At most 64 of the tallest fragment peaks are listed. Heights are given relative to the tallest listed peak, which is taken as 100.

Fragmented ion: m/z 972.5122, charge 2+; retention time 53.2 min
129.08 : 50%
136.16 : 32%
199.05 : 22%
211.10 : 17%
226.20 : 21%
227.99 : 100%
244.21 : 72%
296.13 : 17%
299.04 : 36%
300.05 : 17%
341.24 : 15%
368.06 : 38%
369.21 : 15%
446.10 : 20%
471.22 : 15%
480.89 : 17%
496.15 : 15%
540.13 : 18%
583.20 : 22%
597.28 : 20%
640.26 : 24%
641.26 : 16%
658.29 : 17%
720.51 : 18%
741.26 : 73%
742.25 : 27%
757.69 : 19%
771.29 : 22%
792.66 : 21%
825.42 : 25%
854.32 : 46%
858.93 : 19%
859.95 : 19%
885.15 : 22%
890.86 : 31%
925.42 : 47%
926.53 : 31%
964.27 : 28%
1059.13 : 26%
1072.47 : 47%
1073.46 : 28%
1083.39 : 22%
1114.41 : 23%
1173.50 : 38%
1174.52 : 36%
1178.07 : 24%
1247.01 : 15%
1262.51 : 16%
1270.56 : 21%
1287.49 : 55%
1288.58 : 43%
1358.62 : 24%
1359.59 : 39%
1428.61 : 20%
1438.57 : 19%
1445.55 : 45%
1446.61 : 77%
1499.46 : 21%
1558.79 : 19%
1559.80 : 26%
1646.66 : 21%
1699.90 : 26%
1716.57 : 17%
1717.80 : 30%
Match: VQASLSANTFAITGHAEVK [high, 99%]
Molecular formula: C85H138N24O28
Calculated mass: 1943.0112 Da
Intensity explained: 50%
Bond coverage: 13 of 18
Protein's organism: Xenopus laevis
Precursor neutral mass: 1943.010 Da
Residues whose order the peaks leave open: V1-Q2, T13-G14, A16-K19
Fragment annotation:
y4 446.10
y5 583.20
y7 741.26
y8 854.32
y9 925.42
y10 1072.47
y11 1173.50
y12 1287.49
y13 1358.62
y14 1445.55
y15 1558.79
y17^2+ 858.93
b2 227.99
b3 299.04
b8 771.29
y1-H2O 129.08
y12-NH3 1270.56
y14-NH3 1428.61
b2-NH3 211.10
b4-H2O 368.06
a5 471.22
y6 or b7-NH3 640.26
y7 iso1 742.25
y9 iso1 926.53
y10 iso1 1073.46
y12 iso1 1288.58

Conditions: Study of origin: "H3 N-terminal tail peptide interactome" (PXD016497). The origin of the sample is Xenopus laevis. Sample conditions: material: egg extract; extract: biotinylated H3.3 N-terminal tail peptide pull-down, streptavidin beads. Protease: trypsin. Measured on Orbitrap Fusion (HCD). Fragments were measured at unit resolution, so match them within 0.5 m/z.